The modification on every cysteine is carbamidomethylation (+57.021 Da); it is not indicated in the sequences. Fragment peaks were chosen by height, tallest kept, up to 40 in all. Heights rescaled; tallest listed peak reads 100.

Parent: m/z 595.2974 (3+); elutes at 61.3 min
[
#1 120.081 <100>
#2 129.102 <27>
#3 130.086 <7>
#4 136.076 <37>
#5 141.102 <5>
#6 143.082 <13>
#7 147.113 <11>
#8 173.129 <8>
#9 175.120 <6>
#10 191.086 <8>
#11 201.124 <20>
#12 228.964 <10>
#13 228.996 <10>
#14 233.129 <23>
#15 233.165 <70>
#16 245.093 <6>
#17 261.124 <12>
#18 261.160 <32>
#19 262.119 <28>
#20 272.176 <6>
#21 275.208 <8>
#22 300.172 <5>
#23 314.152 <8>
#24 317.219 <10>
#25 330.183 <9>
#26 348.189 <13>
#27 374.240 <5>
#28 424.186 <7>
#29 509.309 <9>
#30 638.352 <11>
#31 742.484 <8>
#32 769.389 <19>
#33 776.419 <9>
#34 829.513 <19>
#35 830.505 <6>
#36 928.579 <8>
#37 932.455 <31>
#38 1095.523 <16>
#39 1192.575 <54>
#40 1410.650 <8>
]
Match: IFLSMPYYMESFKK, very high
Chemical formula: C86H126N16O21S2 | Precursor mass error: -1.2 ppm | Matched intensity: 73% | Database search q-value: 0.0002 | Precursor neutral mass: 1782.870 Da | Stretches of unproven order: I1-F2, S4-M5, S11-F12
Peak identities: 120.08 imm F | 129.10 y1-H2O | 130.09 y1-NH3 | 136.08 imm Y | 147.11 y1 | 173.13 LS-CO internal | 201.12 LS internal | 233.13 PY-CO internal | 233.17 a2 | 261.12 PY internal | 261.16 b2 | 275.21 y2 | 424.19 PYY internal | 509.31 y4 | 638.35 y5 | 769.39 y6 | 932.46 y7 | 1095.52 y8 | 1192.58 y9 | 1410.65 y11

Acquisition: Proteolytic enzyme: trypsin. For these measurements the instrument was Orbitrap Exploris 480 and fragmentation was done by HCD.